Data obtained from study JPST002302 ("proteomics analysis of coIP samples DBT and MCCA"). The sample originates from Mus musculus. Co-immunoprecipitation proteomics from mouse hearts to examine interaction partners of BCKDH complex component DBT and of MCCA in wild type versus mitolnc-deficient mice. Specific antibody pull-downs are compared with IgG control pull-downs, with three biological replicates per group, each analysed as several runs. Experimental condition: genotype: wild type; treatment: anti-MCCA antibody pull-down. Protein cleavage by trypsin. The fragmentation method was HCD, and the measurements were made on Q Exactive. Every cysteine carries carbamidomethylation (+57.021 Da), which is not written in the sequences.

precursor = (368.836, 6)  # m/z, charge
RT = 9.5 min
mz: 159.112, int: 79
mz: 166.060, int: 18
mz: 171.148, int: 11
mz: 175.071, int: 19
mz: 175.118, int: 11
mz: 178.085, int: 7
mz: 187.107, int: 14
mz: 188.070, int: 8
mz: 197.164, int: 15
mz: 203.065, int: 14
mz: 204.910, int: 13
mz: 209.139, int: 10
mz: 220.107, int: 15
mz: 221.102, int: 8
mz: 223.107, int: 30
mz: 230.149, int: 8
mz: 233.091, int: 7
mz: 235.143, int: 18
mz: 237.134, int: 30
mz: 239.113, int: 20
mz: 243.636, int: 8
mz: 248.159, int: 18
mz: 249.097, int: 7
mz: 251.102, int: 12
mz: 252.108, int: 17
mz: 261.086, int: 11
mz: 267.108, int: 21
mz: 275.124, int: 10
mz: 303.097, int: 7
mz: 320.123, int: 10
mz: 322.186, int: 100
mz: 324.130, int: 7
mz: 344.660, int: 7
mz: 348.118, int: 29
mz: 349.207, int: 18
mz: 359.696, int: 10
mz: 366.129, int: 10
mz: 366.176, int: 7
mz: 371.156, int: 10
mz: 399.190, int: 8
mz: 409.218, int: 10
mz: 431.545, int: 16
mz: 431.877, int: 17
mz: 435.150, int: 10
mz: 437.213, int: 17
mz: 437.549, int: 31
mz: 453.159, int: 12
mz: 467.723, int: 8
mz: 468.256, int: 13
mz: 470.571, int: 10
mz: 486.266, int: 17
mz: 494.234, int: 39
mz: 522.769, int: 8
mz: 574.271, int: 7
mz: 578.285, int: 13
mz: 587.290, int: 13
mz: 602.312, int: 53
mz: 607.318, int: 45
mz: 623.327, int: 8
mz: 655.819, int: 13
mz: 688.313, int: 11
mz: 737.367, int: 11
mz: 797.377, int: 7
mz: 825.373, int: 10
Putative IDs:
- N[Deamidated]SYSCSVVHEGLHNHHTTK (0.98)
PTMs: deamidation on N1
Share of listed intensity explained: 29%
Bond coverage: 12 of 18
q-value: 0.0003
Observed mass: 2206.972 Da
Order taken from the database: N1-S2, C5-V7, G11-H13, T18-K19
Identified fragments:
mz: 159.112, int: 79 [none]
mz: 166.060, int: 18 [none]
mz: 171.148, int: 11 [none]
mz: 175.071, int: 19 [a2]
mz: 175.118, int: 11 [none]
mz: 178.085, int: 7 [none]
mz: 187.107, int: 14 [none]
mz: 188.070, int: 8 [none]
mz: 197.164, int: 15 [none]
mz: 203.065, int: 14 [b2]
mz: 204.910, int: 13 [none]
mz: 209.139, int: 10 [none]
mz: 220.107, int: 15 [none]
mz: 221.102, int: 8 [none]
mz: 223.107, int: 30 [none]
mz: 230.149, int: 8 [y2-H2O]
mz: 233.091, int: 7 [none]
mz: 235.143, int: 18 [none]
mz: 237.134, int: 30 [none]
mz: 239.113, int: 20 [none]
mz: 243.636, int: 8 [y4^2+]
mz: 248.159, int: 18 [y2]
mz: 249.097, int: 7 [none]
mz: 251.102, int: 12 [none]
mz: 252.108, int: 17 [none]
mz: 261.086, int: 11 [none]
mz: 267.108, int: 21 [none]
mz: 275.124, int: 10 [none]
mz: 303.097, int: 7 [none]
mz: 320.123, int: 10 [none]
mz: 322.186, int: 100 [none]
mz: 324.130, int: 7 [HEG internal]
mz: 344.660, int: 7 [none]
mz: 348.118, int: 29 [b3-H2O]
mz: 349.207, int: 18 [y3]
mz: 359.696, int: 10 [none]
mz: 366.129, int: 10 [b3]
mz: 366.176, int: 7 [VHE internal]
mz: 371.156, int: 10 [none]
mz: 399.190, int: 8 [none]
mz: 409.218, int: 10 [none]
mz: 431.545, int: 16 [none]
mz: 431.877, int: 17 [none]
mz: 435.150, int: 10 [b4-H2O]
mz: 437.213, int: 17 [HEGL internal]
mz: 437.549, int: 31 [y11^3+]
mz: 453.159, int: 12 [b4]
mz: 467.723, int: 8 [none]
mz: 468.256, int: 13 [y4-H2O]
mz: 470.571, int: 10 [y12^3+]
mz: 486.266, int: 17 [y4]
mz: 494.234, int: 39 [none]
mz: 522.769, int: 8 [y9^2+]
mz: 574.271, int: 7 [none]
mz: 578.285, int: 13 [y10-H2O^2+]
mz: 587.290, int: 13 [y10^2+]
mz: 602.312, int: 53 [none]
mz: 607.318, int: 45 [none]
mz: 623.327, int: 8 [y5]
mz: 655.819, int: 13 [y11^2+]
mz: 688.313, int: 11 [none]
mz: 737.367, int: 11 [y6]
mz: 797.377, int: 7 [none]
mz: 825.373, int: 10 [none]